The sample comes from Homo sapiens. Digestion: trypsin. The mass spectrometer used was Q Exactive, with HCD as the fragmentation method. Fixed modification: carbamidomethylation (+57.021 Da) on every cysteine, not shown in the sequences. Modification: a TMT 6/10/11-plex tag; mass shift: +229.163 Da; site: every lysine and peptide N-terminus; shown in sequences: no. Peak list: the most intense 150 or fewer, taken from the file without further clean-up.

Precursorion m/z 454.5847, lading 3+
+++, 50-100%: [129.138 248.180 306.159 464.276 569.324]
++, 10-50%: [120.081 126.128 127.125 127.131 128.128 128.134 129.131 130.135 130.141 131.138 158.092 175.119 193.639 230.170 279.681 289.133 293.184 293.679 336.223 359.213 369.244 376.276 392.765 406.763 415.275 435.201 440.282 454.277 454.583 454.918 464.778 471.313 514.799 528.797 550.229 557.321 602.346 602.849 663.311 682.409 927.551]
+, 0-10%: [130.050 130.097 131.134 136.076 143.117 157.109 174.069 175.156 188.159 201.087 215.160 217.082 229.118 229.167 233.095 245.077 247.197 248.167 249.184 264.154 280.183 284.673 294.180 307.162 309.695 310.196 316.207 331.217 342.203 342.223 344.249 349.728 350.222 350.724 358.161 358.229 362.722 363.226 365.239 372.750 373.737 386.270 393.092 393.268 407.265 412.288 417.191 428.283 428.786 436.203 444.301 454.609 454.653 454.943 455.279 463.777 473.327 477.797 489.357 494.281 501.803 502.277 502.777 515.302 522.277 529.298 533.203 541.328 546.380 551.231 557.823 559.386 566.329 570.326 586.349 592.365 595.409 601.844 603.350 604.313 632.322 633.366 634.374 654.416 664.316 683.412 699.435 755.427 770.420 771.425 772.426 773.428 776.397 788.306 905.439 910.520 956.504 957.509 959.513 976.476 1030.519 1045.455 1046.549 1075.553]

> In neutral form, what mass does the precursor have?
Applying (m/z − 1.00728) × 3 yields 1360.732 Da.

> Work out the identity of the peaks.
175.119 → y1 +R
306.159 → y2 +M
435.201 → y3 +E
550.229 → y4 +D
663.311 → y5 +L
776.397 → y6 +I
905.439 → y7 +E
976.476 → y8 +A
386.270 → b1 +R
193.639 → b1^2+
586.349 → b3 +AE
293.679 → b3^2+
699.435 → b4 +I
350.222 → b4^2+
406.763 → b5^2+ +L
927.551 → b6 +D
464.276 → b6^2+
528.797 → b7^2+ +E
157.109 → y1-18
158.092 → y1-17
289.133 → y2-17
417.191 → y3-18
533.203 → y4-17
440.282 → b2-17
569.324 → b3-17
284.673 → b3-18^2+
682.409 → b4-17
910.520 → b6-17
454.583 → p^3+
201.087 → internal AE
217.082 → internal DE-28
229.118 → internal LD
245.077 → internal DE
342.203 → internal ILD
358.161 → internal LDE
230.170 → cleaved tag
126.128 → reporter
127.125 → reporter
127.131 → reporter
128.128 → reporter
128.134 → reporter
129.131 → reporter
129.138 → reporter
130.135 → reporter
130.141 → reporter
131.134 → reporter
131.138 → reporter
294.180 → b3^2+ iso1
307.162 → y2 iso1
350.724 → b4^2+ iso1
407.265 → b5^2+ iso1
436.203 → y3 iso1
454.918 → p^3+ iso1
464.778 → b6^2+ iso1
529.298 → b7^2+ iso1
551.231 → y4 iso1
570.326 → b3-17 iso1
664.316 → y5 iso1
683.412 → b4-17 iso1

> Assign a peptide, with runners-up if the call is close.
RAEILDEMR
Posterior probability: 0.99

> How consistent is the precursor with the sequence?
Calc. m/z 454.5851, error -1.0 ppm.